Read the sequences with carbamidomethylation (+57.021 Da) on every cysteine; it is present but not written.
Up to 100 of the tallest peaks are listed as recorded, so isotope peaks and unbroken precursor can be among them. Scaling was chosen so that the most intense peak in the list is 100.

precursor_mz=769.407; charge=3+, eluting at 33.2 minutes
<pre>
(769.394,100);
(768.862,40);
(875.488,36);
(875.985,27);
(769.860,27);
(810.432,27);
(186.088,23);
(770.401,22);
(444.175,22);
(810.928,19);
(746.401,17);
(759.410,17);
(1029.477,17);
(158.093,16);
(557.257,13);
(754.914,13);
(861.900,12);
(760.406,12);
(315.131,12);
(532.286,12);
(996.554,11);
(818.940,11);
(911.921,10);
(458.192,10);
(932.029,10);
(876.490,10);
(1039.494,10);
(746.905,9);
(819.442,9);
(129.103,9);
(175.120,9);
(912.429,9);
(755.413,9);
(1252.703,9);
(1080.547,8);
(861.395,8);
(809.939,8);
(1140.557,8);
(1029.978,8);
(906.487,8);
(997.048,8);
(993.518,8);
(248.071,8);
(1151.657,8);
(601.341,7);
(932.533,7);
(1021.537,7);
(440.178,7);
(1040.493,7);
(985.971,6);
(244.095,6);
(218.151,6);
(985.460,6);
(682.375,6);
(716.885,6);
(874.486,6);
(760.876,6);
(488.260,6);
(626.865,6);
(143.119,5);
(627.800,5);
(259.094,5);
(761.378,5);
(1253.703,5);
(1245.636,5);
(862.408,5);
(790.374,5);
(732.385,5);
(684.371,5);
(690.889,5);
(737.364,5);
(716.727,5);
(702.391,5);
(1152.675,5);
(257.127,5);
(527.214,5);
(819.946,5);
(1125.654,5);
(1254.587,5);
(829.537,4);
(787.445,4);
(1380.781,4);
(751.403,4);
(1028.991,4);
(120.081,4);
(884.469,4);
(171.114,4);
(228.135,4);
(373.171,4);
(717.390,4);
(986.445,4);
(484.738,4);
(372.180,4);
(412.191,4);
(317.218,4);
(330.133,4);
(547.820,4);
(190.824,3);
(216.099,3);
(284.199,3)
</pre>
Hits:
#1 NAEEIIQQQTGGAHAAVVTAVAK - 99%
PTMs: none | Formula: C98H164N30O34 | Calculated mass: 2305.2026 Da | Bonds covered: 13 of 22 | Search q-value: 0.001 | Observed mass: 2305.199 Da | Peptide ends: one end was not made by the enzyme | Order not shown by the fragments: N1-A2, G12-A20
Identified fragments: 129.103 [y1-H2O], 143.119 [internal AV-CO], 158.093 [a2], 171.114 [internal AV], 186.088 [b2], 216.099 [internal TGG], 218.151 [y2], 257.127 [internal QQ], 259.094 [internal EE], 315.131 [b3], 317.218 [y3], 330.133 [internal AEE], 372.180 [internal EEI], 444.175 [b4], 547.820 [y12^2], 557.257 [b5], 626.865 [y14^2], 682.375 [y15-NH3^2], 690.889 [y15^2], 746.401 [y16-NH3^2], 746.905 [y16-NH3^2 iso1], 754.914 [y16^2], 755.413 [y16^2 iso1], 809.939 [y17-H2O^2], 810.432 [y17-NH3^2], 810.928 [y17-NH3^2 iso1], 818.940 [y17^2], 819.442 [y17^2 iso1], 819.946 [y17^2 iso2], 875.488 [y18^2], 875.985 [y18^2 iso1], 876.490 [y18^2 iso2], 932.029 [y19^2], 932.533 [y19^2 iso1], 996.554 [y20^2], 997.048 [y20^2 iso1], 1080.547 [b22^2], 1151.657 [y13], 1252.703 [y14], 1253.703 [y14 iso1], 1380.781 [y15]

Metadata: The enzyme used for digestion was trypsin. Tandem mass spectra were obtained on LTQ Orbitrap Elite by means of HCD fragmentation.